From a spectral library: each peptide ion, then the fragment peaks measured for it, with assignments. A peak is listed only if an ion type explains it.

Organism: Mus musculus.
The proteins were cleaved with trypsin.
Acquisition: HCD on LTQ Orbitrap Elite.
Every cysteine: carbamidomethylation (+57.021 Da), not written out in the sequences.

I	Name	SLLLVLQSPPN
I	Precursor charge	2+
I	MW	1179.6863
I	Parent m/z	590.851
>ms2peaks
- 173.129 20 <a2>
- 201.124 38 <b2>
- 230.114 22 <y2>
- 314.209 47 <b3>
- 327.166 100 <y3>
- 414.198 43 <y4>
- 427.291 27 <b4>
- 526.357 23 <b5>
- 655.346 22 <y6>
Chance of being right: 99%